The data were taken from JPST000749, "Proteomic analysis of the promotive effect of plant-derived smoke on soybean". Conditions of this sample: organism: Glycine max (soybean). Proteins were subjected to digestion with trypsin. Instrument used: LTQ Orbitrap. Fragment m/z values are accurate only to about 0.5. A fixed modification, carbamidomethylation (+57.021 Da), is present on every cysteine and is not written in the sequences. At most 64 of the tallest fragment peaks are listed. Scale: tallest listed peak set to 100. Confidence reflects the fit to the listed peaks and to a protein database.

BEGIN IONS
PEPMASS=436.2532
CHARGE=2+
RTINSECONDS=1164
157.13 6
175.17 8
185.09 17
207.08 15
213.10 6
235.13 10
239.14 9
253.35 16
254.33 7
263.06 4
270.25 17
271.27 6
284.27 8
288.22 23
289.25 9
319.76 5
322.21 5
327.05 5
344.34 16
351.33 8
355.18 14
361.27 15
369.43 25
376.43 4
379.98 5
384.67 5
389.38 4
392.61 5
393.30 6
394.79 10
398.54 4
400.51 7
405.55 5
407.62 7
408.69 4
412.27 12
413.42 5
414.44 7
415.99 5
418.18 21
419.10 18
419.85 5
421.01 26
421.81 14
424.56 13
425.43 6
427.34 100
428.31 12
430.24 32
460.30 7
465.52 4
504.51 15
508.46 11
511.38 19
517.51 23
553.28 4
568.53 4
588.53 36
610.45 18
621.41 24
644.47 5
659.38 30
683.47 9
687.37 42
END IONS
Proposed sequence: ALVAGVGER (confident, 99%)
Error: -0.5 ppm | Precursor neutral mass: 870.492 Da | Residues whose order the peaks leave open: A1-L2
Ion assignments: 175.17 -> y1, 185.09 -> b2, 284.27 -> b3, 355.18 -> b4, 361.27 -> y3, 412.27 -> b5, 413.42 -> b5 isotope, 427.34 -> parent-H2O 2+, 460.30 -> y4, 511.38 -> b6, 568.53 -> b7, 588.53 -> y6, 687.37 -> y7